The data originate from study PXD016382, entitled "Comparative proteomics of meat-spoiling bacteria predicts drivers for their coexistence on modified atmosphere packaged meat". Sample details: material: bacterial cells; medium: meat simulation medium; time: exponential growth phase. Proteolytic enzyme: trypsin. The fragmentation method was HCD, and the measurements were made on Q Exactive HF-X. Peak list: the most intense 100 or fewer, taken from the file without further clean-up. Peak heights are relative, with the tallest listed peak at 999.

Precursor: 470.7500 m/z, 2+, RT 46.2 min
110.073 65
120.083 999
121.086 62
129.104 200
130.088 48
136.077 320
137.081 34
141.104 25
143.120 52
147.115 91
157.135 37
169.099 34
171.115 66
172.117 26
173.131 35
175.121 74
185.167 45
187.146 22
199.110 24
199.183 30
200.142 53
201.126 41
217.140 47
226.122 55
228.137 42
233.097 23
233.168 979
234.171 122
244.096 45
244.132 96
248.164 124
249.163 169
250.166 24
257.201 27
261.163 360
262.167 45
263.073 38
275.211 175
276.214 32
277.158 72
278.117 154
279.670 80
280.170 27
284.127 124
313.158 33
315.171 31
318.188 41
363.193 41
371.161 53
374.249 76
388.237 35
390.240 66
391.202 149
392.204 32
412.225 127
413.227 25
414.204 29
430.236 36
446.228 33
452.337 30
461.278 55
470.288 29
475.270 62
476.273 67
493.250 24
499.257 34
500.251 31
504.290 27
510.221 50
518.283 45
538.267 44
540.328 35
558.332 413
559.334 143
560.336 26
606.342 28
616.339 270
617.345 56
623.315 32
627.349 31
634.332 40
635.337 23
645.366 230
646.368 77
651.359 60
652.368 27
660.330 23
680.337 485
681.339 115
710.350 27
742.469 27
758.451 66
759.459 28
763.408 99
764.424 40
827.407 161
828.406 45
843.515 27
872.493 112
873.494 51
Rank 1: LFGLM[Oxidation]DTK - confident
Mods: oxidation on M5
Monoisotopic mass: 939.4736 Da
Precursor mass error: +12.6 ppm
Explained intensity: 47%
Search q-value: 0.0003
Measured neutral mass: 939.485 Da
Identified fragments: {"120.083": "F immonium", "121.086": "F immonium isotope", "129.104": "y1-H2O", "130.088": "y1-NH3", "147.115": "y1", "233.168": "a2", "234.171": "a2 isotope", "248.164": "y2", "261.163": "b2", "262.167": "b2 isotope", "318.188": "b3", "363.193": "y3", "414.204": "y7++", "446.228": "y4-CH4SO", "616.339": "y6-CH4SO", "617.345": "y6-CH4SO isotope", "623.315": "y5", "680.337": "y6", "681.339": "y6 isotope", "763.408": "y7-CH4SO", "827.407": "y7", "828.406": "y7 isotope"}